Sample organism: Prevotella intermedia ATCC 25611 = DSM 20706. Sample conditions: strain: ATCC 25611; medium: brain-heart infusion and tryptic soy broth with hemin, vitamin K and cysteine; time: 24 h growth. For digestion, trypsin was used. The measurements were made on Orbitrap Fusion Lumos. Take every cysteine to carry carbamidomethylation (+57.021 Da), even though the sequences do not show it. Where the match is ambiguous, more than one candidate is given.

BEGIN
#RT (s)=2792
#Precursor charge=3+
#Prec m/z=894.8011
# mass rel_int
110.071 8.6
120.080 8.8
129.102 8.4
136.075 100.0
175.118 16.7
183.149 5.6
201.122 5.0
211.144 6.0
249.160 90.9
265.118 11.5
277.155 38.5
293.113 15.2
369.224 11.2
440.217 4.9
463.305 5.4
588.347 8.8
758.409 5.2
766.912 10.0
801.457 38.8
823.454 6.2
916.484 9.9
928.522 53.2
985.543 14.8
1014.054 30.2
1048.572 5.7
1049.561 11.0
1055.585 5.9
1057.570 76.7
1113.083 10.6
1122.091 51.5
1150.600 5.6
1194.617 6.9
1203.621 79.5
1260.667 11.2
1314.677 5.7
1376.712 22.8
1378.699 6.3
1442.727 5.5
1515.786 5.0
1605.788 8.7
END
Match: YLYESGNPLLRPSYIDNVSLNVR
Probability correct: 0.99
Runners-up: nothing close
Modifications: none
Elemental formula: C121H188N32O37
Precursor mass error: +0.1 ppm
Backbone bonds with an ion: 13 of 22
Measured neutral mass: 2681.381 Da
Fragment assignments: y1 175.118, y5 588.347, y7 801.457, y8 916.484, y12 1376.712, y13²⁺ 766.912, y14²⁺ 823.454, y16²⁺ 928.522, y17²⁺ 985.543, y18²⁺ 1014.054, y19²⁺ 1057.570, y20²⁺ 1122.091, y21²⁺ 1203.621, b2 277.155, b3 440.217, y13-NH3 1515.786, y19-H2O²⁺ 1048.572, y20-H2O²⁺ 1113.083, y21-H2O²⁺ 1194.617, a2 249.160, internal PL-CO 183.149, internal SL 201.122, internal PL 211.144, internal YE-CO 265.118, internal YE 293.113, imm(Y) 136.075